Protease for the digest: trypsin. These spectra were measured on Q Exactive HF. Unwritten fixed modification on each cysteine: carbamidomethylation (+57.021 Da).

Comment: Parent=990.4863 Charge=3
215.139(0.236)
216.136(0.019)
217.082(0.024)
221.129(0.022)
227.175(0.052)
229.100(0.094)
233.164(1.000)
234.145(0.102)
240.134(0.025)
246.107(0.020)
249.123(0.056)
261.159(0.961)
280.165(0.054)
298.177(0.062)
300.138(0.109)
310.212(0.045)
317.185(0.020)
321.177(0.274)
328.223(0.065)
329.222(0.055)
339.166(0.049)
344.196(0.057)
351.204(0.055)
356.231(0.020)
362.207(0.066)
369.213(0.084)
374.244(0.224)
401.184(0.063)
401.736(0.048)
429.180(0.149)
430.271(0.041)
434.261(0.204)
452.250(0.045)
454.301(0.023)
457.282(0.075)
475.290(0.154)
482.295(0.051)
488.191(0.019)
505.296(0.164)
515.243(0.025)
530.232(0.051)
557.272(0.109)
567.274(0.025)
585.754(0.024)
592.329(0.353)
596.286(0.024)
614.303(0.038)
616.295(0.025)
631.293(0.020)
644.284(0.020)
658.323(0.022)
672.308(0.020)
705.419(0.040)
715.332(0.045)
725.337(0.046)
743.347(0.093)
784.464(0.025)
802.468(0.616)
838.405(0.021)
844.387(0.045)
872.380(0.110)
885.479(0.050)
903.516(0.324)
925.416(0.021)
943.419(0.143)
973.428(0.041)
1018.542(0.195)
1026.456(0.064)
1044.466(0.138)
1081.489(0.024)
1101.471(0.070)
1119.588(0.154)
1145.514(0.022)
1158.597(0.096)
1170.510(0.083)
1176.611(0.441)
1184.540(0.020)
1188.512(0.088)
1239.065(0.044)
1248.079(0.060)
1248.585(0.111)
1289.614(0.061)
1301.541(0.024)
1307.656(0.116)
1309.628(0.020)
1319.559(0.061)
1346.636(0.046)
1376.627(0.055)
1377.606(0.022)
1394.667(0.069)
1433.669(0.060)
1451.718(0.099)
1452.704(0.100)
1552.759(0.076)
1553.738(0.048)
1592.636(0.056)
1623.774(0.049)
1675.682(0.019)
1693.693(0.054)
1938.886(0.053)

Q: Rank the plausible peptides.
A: FLLTPMAEKGEEATGSMGTDTPISALSSK
Est. probability: 99%

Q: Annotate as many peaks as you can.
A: {"234.145": "y2", "321.177": "y3", "434.261": "y4", "505.296": "y5", "592.329": "y6", "705.419": "y7", "802.468": "y8", "401.736": "y8^2", "903.516": "y9", "1018.542": "y10", "1119.588": "y11", "1176.611": "y12", "1307.656": "y13", "1394.667": "y14", "1451.718": "y15", "1552.759": "y16", "1623.774": "y17", "1938.886": "y20", "1248.079": "y25^2", "261.159": "b2", "374.244": "b3", "475.290": "b4", "216.136": "y2-18", "784.464": "y8-18", "1158.597": "y12-18", "1239.065": "y25-18^2", "1289.614": "y26-18^2", "1346.636": "y27-17^2", "356.231": "b3-18", "457.282": "b4-18", "233.164": "a2", "215.139": "int(LT)", "217.082": "int(TD)", "227.175": "int(LL)", "229.100": "int(PM)", "246.107": "int(TGS)", "280.165": "int(PIS-18)", "298.177": "int(PIS)", "300.138": "int(PMA)", "310.212": "int(LLT-18)", "328.223": "int(LLT)", "369.213": "int(PISA)", "401.184": "int(TPMA)", "429.180": "int(PMAE)", "482.295": "int(PISAL)", "557.272": "int(PMAEK)", "1248.585": "y25^2 iso1"}